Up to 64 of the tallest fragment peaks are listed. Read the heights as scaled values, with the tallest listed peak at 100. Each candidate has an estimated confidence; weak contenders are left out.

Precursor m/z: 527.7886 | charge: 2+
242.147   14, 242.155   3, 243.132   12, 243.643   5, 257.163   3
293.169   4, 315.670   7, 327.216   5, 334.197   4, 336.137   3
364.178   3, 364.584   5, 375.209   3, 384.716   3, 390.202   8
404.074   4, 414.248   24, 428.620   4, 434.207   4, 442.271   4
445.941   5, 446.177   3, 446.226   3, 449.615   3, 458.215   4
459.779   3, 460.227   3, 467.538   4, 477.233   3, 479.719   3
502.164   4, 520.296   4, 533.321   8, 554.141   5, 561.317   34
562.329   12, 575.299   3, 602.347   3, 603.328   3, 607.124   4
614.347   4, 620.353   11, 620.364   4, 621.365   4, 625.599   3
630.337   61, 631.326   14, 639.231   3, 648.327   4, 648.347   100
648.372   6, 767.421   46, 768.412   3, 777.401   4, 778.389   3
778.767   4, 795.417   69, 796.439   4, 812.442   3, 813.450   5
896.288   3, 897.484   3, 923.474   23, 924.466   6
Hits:
- RGLSFSFQL (confidence 0.98)
Mods: none
Elemental formula: C49H75N13O13
Calculated monoisotopic mass: 1053.5607 Da
Precursor error: +1.8 ppm
Matched intensity: 69%
Cleavages seen: 6 of 8
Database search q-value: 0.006
Source protein: Phagosome assembly factor 1 (Phaf1, Q922R1)
Neutral mass: 1053.563 Da
Order taken from the database: R1-L3
Ion assignments:
243.132 → y2-NH3
315.670 → b6-H2O 2+
327.216 → b3
390.202 → y3-NH3
414.248 → b4
477.233 → y4-NH3
533.321 → a5
561.317 → b5
620.353 → a6
630.337 → b6-H2O
631.326 → b6-NH3
648.347 → b6
767.421 → a7
777.401 → b7-H2O
778.389 → b7-NH3
795.417 → b7
923.474 → b8

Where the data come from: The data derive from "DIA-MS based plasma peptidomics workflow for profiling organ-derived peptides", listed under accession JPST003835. organism=Mus musculus. The sample: material: plasma; extract: endogenous peptide extract. The peptides under study were measured in the absence of a protease digestion step. Measured on timsTOF HT.